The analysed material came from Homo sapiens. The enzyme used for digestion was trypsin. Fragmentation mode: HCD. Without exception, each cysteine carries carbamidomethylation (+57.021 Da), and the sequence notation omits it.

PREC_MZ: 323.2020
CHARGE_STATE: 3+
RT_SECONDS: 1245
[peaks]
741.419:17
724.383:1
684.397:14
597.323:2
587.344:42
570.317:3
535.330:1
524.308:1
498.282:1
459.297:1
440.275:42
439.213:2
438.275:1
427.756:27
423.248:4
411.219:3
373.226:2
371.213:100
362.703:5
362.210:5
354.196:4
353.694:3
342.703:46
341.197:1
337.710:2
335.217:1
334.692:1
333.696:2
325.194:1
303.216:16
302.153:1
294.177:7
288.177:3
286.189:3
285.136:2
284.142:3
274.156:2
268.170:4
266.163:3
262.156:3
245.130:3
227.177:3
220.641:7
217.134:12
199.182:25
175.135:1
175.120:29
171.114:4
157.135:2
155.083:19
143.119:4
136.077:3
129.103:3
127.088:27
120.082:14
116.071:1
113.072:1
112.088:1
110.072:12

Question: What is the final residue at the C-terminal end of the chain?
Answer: Arginine, written R.

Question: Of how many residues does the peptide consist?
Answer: 8 residues long.

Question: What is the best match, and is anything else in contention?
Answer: ILGPFHKR (prob. 99%)

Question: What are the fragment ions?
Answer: 175.120 [y1], 303.216 [y2], 440.275 [y3], 220.641 [y3++], 587.344 [y4], 294.177 [y4++], 684.397 [y5], 342.703 [y5++], 741.419 [y6], 371.213 [y6++], 427.756 [y7++], 227.177 [b2], 286.189 [y2-NH3], 423.248 [y3-NH3], 570.317 [y4-NH3], 362.703 [y6-NH3++], 199.182 [a2], 127.088 [GP-CO internal], 143.119 [LG-CO internal], 155.083 [GP internal], 171.114 [LG internal], 217.134 [PF-CO internal], 245.130 [PF internal], 266.163 [HK internal], 285.136 [FH internal], 302.153 [GPF internal], 439.213 [GPFH internal], 110.072 [H immonium], 112.088 [R-NH3 immonium], 120.082 [F immonium]

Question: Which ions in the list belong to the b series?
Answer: b2.

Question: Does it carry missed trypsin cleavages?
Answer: The chain stayed uncut after K7, which makes 1.

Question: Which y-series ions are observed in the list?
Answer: y1, y2, y3, y4, y5, y6 and y7.

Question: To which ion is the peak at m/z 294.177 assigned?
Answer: The annotation at m/z 294.177 is y4++, which stands for the last 4 residues (FHKR), charge 2+.